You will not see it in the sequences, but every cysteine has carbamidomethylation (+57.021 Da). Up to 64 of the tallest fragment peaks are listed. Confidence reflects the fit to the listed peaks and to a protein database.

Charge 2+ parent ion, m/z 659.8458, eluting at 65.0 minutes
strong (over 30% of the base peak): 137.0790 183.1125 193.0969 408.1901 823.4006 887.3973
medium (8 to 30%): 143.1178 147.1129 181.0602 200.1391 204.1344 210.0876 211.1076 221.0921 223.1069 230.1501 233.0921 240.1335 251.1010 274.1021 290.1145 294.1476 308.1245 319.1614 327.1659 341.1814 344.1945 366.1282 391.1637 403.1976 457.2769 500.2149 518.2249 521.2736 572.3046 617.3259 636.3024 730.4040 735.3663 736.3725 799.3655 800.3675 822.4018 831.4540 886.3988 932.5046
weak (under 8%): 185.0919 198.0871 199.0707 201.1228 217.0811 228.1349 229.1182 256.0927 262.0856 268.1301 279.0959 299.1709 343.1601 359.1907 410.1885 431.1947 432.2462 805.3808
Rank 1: ESGITTLGQLDGK
P(correct): 90%
PTMs: none; Intensity explained: 14%; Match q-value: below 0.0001; From protein: Amino-acid-binding periplasmic abc transporter protein (Rmet_0690, Q1LQK0); Taxon: Cupriavidus metallidurans; Measured neutral mass: 1317.677 Da
Peaks accounted for: 147.11 (y1), 199.07 (b2-H2O), 204.13 (y2), 217.08 (b2), 256.09 (b3-H2O), 274.10 (b3), 319.16 (y3), 432.25 (y4), 617.33 (y6), 730.40 (y7), 831.45 (y8), 932.50 (y9)

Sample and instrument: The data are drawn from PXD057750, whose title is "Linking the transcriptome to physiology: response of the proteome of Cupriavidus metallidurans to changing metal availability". The sample was sourced from Cupriavidus metallidurans CH34. Experimental condition: medium: Tris-buffered mineral salt medium with sodium gluconate. The digestion used trypsin. For these measurements the instrument was Orbitrap Exploris 480 and fragmentation was done by HCD.